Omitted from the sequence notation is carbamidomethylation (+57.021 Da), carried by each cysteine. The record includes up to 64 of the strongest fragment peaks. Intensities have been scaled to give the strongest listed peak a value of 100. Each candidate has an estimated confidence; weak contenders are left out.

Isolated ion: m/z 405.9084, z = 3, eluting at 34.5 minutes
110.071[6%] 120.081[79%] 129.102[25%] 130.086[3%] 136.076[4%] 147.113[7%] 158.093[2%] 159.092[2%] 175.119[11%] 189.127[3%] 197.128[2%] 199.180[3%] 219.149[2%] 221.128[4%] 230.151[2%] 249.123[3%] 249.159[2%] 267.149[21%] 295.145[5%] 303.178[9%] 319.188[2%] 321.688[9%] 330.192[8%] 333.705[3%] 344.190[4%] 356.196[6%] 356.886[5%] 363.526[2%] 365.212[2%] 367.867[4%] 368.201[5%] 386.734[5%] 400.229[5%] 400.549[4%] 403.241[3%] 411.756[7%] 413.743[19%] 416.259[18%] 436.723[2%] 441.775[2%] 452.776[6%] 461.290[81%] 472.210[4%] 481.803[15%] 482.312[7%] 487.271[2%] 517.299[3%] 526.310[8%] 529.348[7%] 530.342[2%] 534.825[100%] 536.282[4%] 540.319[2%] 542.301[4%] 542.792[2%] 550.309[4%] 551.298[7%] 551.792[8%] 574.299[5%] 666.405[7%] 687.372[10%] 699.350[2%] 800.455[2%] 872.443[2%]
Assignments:
y1 +R 175.12
y2 +Q 303.18
y3 +L 416.26
y4 +L 529.35
y5 +H 666.41
y5(2+) 333.71
y6(2+) +R 411.76
y7(2+) +V 461.29
y8(2+) +F 534.83
y8(3+) 356.89
b2 +FF 295.15
b4 +VR 550.31
b5 +H 687.37
b5(2+) 344.19
b6 +L 800.46
y1-NH3 158.09
y6-NH3(2+) 403.24
y7-NH3(2+) 452.78
y8-NH3(2+) 526.31
a2 267.15
prec-NH3(3+) 400.23
imm(H) 110.07
imm(F) 120.08
Best hit: FFVRHLLQR
Posterior probability: 0.99
Lower-ranked matches: none in contention
Modifications: none | Chemical formula: C58H90N18O11 | Neutral mass: 1214.703 Da

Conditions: These are HCD spectra. Source: synthetic peptides.